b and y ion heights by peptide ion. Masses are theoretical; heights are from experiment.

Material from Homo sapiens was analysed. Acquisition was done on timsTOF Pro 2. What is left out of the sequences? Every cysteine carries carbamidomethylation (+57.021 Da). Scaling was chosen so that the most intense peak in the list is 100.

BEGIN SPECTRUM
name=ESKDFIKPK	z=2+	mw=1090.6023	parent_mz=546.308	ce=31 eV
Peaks
mz = 217.082 abundance = 100 label = b(2)
mz = 244.166 abundance = 91 label = y(2)
mz = 372.261 abundance = 64 label = y(3)
mz = 460.204 abundance = 63 label = b(4)
mz = 485.345 abundance = 65 label = y(4)
mz = 607.272 abundance = 42 label = b(5)
mz = 632.413 abundance = 47 label = y(5)
mz = 720.356 abundance = 56 label = b(6)
mz = 747.440 abundance = 54 label = y(6)
mz = 848.451 abundance = 31 label = b(7)
mz = 875.535 abundance = 37 label = y(7)
mz = 945.504 abundance = 29 label = b(8)
mz = 962.567 abundance = 27 label = y(8)
END SPECTRUM

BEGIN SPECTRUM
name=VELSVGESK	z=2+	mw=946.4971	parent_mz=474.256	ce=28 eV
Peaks
mz = 229.118 abundance = 9 label = b(2)
mz = 342.202 abundance = 19 label = b(3)
mz = 363.187 abundance = 17 label = y(3)
mz = 420.209 abundance = 13 label = y(4)
mz = 429.234 abundance = 10 label = b(4)
mz = 519.277 abundance = 24 label = y(5)
mz = 585.324 abundance = 20 label = b(6)
mz = 606.309 abundance = 70 label = y(6)
mz = 719.393 abundance = 100 label = y(7)
mz = 801.399 abundance = 5 label = b(8)
mz = 848.436 abundance = 44 label = y(8)
END SPECTRUM

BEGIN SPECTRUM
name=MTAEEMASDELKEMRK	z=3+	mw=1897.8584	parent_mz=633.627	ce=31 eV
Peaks
mz = 233.095 abundance = 26 label = b(2)
mz = 304.133 abundance = 14 label = b(3)
mz = 346.200 abundance = 18 label = y(5)++
mz = 433.175 abundance = 18 label = b(4)
mz = 434.254 abundance = 13 label = y(3)
mz = 467.263 abundance = 15 label = y(7)++
mz = 524.776 abundance = 29 label = y(8)++
mz = 562.218 abundance = 6 label = b(5)
mz = 563.297 abundance = 14 label = y(4)
mz = 568.292 abundance = 33 label = y(9)++
mz = 603.811 abundance = 26 label = y(10)++
mz = 669.331 abundance = 33 label = y(11)++
mz = 691.392 abundance = 19 label = y(5)
mz = 693.258 abundance = 11 label = b(6)
mz = 733.853 abundance = 72 label = y(12)++
mz = 764.295 abundance = 13 label = b(7)
mz = 798.374 abundance = 63 label = y(13)++
mz = 804.476 abundance = 6 label = y(6)
mz = 833.892 abundance = 100 label = y(14)++
mz = 884.416 abundance = 37 label = y(15)++
mz = 933.519 abundance = 7 label = y(7)
mz = 1048.546 abundance = 11 label = y(8)
mz = 1135.578 abundance = 20 label = y(9)
mz = 1206.615 abundance = 11 label = y(10)
mz = 1337.655 abundance = 7 label = y(11)
END SPECTRUM

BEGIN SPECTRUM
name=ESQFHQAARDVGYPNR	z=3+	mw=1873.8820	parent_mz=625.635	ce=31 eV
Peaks
mz = 217.082 abundance = 19 label = b(2)
mz = 414.685 abundance = 47 label = b(7)++
mz = 549.278 abundance = 16 label = y(4)
mz = 606.299 abundance = 11 label = y(5)
mz = 629.268 abundance = 24 label = b(5)
mz = 635.302 abundance = 30 label = b(11)++
mz = 692.347 abundance = 30 label = y(12)++
mz = 765.882 abundance = 42 label = y(13)++
mz = 820.395 abundance = 23 label = y(7)
mz = 828.363 abundance = 22 label = b(7)
mz = 829.911 abundance = 100 label = y(14)++
mz = 1530.756 abundance = 10 label = y(13)
END SPECTRUM

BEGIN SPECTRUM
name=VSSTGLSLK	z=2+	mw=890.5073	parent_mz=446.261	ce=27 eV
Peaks
mz = 260.197 abundance = 5 label = y(2)
mz = 347.229 abundance = 10 label = y(3)
mz = 460.313 abundance = 5 label = y(4)
mz = 517.334 abundance = 15 label = y(5)
mz = 545.293 abundance = 6 label = b(6)
mz = 618.382 abundance = 24 label = y(6)
mz = 632.325 abundance = 4 label = b(7)
mz = 705.414 abundance = 71 label = y(7)
mz = 792.446 abundance = 100 label = y(8)
END SPECTRUM

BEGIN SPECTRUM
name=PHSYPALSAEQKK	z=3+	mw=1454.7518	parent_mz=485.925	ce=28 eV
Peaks
mz = 235.119 abundance = 22 label = b(2)
mz = 275.208 abundance = 16 label = y(2)
mz = 291.637 abundance = 21 label = b(5)++
mz = 322.151 abundance = 25 label = b(3)
mz = 327.156 abundance = 23 label = b(6)++
mz = 345.693 abundance = 19 label = y(6)++
mz = 383.698 abundance = 16 label = b(7)++
mz = 402.235 abundance = 18 label = y(7)++
mz = 403.266 abundance = 12 label = y(3)
mz = 485.214 abundance = 36 label = b(4)
mz = 486.280 abundance = 34 label = y(9)++
mz = 527.254 abundance = 27 label = b(10)++
mz = 532.309 abundance = 30 label = y(4)
mz = 567.811 abundance = 18 label = y(10)++
mz = 582.267 abundance = 3 label = b(5)
mz = 603.346 abundance = 16 label = y(5)
mz = 611.327 abundance = 15 label = y(11)++
mz = 653.304 abundance = 100 label = b(6)
mz = 655.330 abundance = 16 label = b(12)++
mz = 679.857 abundance = 12 label = y(12)++
mz = 690.378 abundance = 57 label = y(6)
mz = 766.388 abundance = 14 label = b(7)
mz = 803.462 abundance = 23 label = y(7)
mz = 853.420 abundance = 11 label = b(8)
mz = 874.499 abundance = 14 label = y(8)
mz = 971.552 abundance = 12 label = y(9)
mz = 1134.615 abundance = 19 label = y(10)
mz = 1221.647 abundance = 6 label = y(11)
END SPECTRUM

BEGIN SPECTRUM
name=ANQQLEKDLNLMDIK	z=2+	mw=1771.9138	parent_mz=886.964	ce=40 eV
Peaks
mz = 260.197 abundance = 73 label = y(2)
mz = 375.224 abundance = 63 label = y(3)
mz = 442.204 abundance = 21 label = b(4)
mz = 555.289 abundance = 40 label = b(5)
mz = 619.348 abundance = 35 label = y(5)
mz = 684.331 abundance = 33 label = b(6)
mz = 733.391 abundance = 100 label = y(6)
mz = 812.426 abundance = 41 label = b(7)
mz = 846.475 abundance = 53 label = y(7)
mz = 927.453 abundance = 37 label = b(8)
mz = 961.502 abundance = 43 label = y(8)
mz = 1040.537 abundance = 51 label = b(9)
mz = 1089.597 abundance = 10 label = y(9)
mz = 1154.580 abundance = 98 label = b(10)
mz = 1218.640 abundance = 22 label = y(10)
mz = 1267.664 abundance = 24 label = b(11)
END SPECTRUM

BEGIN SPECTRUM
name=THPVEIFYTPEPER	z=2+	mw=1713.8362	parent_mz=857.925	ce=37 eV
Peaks
mz = 239.114 abundance = 100 label = b(2)
mz = 336.167 abundance = 79 label = b(3)
mz = 401.214 abundance = 55 label = y(3)
mz = 564.278 abundance = 27 label = b(5)
mz = 627.310 abundance = 67 label = y(5)
mz = 677.362 abundance = 65 label = b(6)
mz = 728.357 abundance = 44 label = y(6)
mz = 824.430 abundance = 26 label = b(7)
mz = 891.421 abundance = 38 label = y(7)
mz = 987.493 abundance = 69 label = b(8)
mz = 1038.489 abundance = 69 label = y(8)
mz = 1088.541 abundance = 27 label = b(9)
mz = 1151.573 abundance = 61 label = y(9)
mz = 1476.737 abundance = 36 label = y(12)
END SPECTRUM